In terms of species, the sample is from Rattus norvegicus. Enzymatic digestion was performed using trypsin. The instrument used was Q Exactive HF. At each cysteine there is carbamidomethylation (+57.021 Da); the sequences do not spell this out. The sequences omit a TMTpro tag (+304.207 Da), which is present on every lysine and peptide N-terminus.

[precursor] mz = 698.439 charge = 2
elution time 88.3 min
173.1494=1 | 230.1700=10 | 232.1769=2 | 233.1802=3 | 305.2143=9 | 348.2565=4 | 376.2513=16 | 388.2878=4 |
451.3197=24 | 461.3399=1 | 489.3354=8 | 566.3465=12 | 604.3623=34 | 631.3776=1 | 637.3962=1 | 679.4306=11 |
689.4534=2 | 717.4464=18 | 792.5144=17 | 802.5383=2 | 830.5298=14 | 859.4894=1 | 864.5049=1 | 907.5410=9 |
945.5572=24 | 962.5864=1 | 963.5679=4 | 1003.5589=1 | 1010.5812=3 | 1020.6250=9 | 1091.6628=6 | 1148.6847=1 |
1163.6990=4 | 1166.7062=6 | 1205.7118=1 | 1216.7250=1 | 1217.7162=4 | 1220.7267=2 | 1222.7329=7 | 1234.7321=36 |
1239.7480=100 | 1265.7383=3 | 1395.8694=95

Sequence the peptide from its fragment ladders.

In neutral form, the 2+ precursor at m/z 698.439 has a mass of 1394.863 Da.

y series, read from the C-terminus, beginning at water plus a proton (19.018):
y1 451.3197: +432.3019 = K(+304.21)
y2 566.3465: +115.0268 = D
y3 679.4306: +113.0841 = L/I
y4 792.5144: +113.0838 = L/I
y5 907.5410: +115.0266 = D
y6 1020.6250: +113.0840 = L/I
Gap from the last y ion to MH+: 375.25 = A with the terminal +304.21

We read the b series from the N-terminus, starting from a proton (1.007):
b1 376.2513: +375.2440 = A with the terminal +304.21
b2 489.3354: +113.0841 = L/I
b3 604.3623: +115.0269 = D
b4 717.4464: +113.0841 = L/I
b5 830.5298: +113.0834 = L/I
b6 945.5572: +115.0274 = D
MH+ less water exceeds the last b ion by 432.30, corresponding to K(+304.21)

The matched peptide reads ALDLLDK and has a calculated mass of 1394.863 Da. The steps do not tell L from I, so the letters chosen there are not shown by the ladders.

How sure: 90%
Close rivals: ALDLIDK (confidence 10%)
What each peak is (best match): 451.3197 is y1 +K, 566.3465 is y2 +D, 679.4306 is y3 +L, 792.5144 is y4 +L, 907.5410 is y5 +D, 1020.6250 is y6 +L, 376.2513 is b1 +A, 489.3354 is b2 +L, 604.3623 is b3 +D, 717.4464 is b4 +L, 830.5298 is b5 +L, 945.5572 is b6 +D, 348.2565 is a1, 461.3399 is a2, 689.4534 is a4, 802.5383 is a5, 1395.8694 is prec, 305.2143 is intact tag